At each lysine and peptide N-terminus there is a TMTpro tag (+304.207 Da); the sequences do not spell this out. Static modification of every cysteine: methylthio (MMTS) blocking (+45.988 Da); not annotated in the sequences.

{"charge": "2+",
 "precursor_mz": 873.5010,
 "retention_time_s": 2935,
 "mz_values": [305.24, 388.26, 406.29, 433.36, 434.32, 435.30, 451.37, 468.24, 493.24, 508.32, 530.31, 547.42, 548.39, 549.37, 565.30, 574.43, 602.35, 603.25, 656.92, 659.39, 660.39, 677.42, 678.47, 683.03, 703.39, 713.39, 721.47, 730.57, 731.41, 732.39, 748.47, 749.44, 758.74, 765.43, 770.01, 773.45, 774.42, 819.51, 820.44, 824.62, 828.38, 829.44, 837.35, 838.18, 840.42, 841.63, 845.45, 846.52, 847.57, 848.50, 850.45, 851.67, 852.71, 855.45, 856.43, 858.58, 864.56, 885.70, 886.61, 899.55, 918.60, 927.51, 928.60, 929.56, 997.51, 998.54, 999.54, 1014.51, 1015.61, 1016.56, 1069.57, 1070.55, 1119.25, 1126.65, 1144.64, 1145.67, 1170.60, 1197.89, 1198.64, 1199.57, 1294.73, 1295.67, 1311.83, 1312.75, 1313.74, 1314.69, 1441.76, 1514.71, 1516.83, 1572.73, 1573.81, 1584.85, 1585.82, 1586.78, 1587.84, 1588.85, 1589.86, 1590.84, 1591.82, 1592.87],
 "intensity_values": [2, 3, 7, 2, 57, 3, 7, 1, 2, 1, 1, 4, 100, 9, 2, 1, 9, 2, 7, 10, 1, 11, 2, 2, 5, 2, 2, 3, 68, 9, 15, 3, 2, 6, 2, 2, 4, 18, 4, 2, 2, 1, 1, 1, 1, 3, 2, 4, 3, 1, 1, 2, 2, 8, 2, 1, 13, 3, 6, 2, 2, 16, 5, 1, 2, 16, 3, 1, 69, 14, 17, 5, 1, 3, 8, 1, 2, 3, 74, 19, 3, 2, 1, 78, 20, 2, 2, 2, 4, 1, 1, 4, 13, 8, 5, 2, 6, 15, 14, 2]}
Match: EPAEPVAAEPK (very strong, 99%)
Elemental formula: C66[13C]14H130N14[15N]4O24
Precursor error: +1.0 ppm
Intensity explained: 80%
Bonds covered: 9 of 10
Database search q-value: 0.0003
Protein match: PDZ and LIM domain protein 4 (PDLIM4, P50479)
Position in protein: 196-206
Order not fixed by the main ion series: P2-A3
Labelled peaks:
a1+ 406.29
y1-H2O+ 433.36
b1+ 434.32
b1+ iso1 435.30
y1+ 451.37
y2+ 548.39
y2+ iso1 549.37
b3+ 602.35
b3+ iso1 603.25
y10++ 656.92
y3-H2O+ 659.39
y3+ 677.42
y3+ iso1 678.47
a4+ 703.39
b4+ 731.41
b4+ iso1 732.39
y4+ 748.47
y4+ iso1 749.44
y5+ 819.51
y5+ iso1 820.44
parent-H2O++ 864.56
a6+ 899.55
y6+ 918.60
b6+ 927.51
b6+ iso1 928.60
y7-H2O+ 997.51
b7+ 998.54
b7+ iso1 999.54
y7+ 1015.61
y7+ iso1 1016.56
b8+ 1069.57
b8+ iso1 1070.55
y8-H2O+ 1126.65
y8+ 1144.64
y8+ iso1 1145.67
a9+ 1170.60
b9+ 1198.64
b9+ iso1 1199.57
y10-H2O+ 1294.73
y10+ 1312.75
y10+ iso1 1313.74

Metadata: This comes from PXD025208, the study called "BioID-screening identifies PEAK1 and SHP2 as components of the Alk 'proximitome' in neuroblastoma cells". Sampled organism(s): Homo sapiens. The enzyme used for digestion was trypsin. The fragmentation method was CID, and the measurements were made on Orbitrap Fusion Lumos. Fragment tolerance: 0.5 m/z.